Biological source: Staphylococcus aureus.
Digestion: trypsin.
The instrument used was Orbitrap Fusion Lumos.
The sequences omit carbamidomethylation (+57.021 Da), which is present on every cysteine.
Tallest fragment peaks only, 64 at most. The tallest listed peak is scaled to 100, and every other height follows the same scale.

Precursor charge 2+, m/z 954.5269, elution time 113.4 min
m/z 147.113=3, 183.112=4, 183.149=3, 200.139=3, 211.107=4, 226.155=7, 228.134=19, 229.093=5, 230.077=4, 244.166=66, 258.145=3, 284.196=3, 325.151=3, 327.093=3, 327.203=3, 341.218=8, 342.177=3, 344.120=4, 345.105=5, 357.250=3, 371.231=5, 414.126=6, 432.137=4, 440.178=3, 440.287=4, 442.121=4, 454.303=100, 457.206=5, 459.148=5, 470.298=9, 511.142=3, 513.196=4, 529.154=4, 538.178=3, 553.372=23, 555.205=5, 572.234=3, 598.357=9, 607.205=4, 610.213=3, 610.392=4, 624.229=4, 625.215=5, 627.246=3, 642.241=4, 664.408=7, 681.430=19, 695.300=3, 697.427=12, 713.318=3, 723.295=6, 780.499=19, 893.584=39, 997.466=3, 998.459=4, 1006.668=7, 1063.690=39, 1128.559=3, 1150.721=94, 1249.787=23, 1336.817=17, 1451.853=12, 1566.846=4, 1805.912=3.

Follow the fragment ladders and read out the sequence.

The precursor at m/z 954.5269 with charge 2+ has a neutral mass of 1907.039 Da.

From a start of water plus a proton (19.018), the y ions read from the C-terminal end:
y1 147.113: +128.095 = K
y2 244.166: +97.053 = P
y3 357.250: +113.084 = L/I
y4 454.303: +97.053 = P
y5 553.372: +99.069 = V
y6 681.430: +128.058 = Q
y7 780.499: +99.069 = V
y8 893.584: +113.085 = L/I
y9 1006.668: +113.084 = L/I
y10 1063.690: +57.022 = G
y11 1150.721: +87.031 = S
y12 1249.787: +99.066 = V
y13 1336.817: +87.030 = S
y14 1451.853: +115.036 = D
Beyond the last y ion, up to the whole peptide (MH+): 456.19 = an open gap

b ions in order from the N-terminus, measured from a proton (1.007):
b2 228.134: +227.127 = a gap that could be A + R, or L/I + N, or Q + V
b3 342.177: +114.043 = N
b4 457.206: +115.029 = D
b5 572.234: +115.028 = D
b ion 1128.559: +556.325 = an open gap

So far the sequence reads {227.127}NDDSVSGLLVQVPLPK, with masses in place of the unread parts. I and L are not distinguished.

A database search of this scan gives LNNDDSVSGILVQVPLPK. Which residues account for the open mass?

227.127 = LN (calculated 227.127)
Peptide mass: 1907.036 Da (calculated).

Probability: 99%
What each peak is:
y1	147.11
a2	200.14
b2-NH3	211.11
y2-H2O	226.16
b2	228.13
int(NN)	229.09
int(ND)	230.08
y2	244.17
int(SGI)	258.15
int(GIL)	284.20
b3-NH3	325.15
int(VQV)	327.20
int(LVQ)	341.22
b3	342.18
int(NND)	344.12
int(NDD)	345.11
y3	357.25
int(SGIL)	371.23
int(NDDS)	432.14
b4-NH3	440.18
int(LVQV)	440.29
y4	454.30
b4	457.21
int(NNDD)	459.15
y5	553.37
b5-NH3	555.21
b5	572.23
b6-NH3	642.24
y6-NH3	664.41
y6	681.43
y7	780.50
y8	893.58
b10-H2O	997.47
y9	1006.67
y10	1063.69
b11	1128.56
y11	1150.72
y12	1249.79
y13	1336.82
y14	1451.85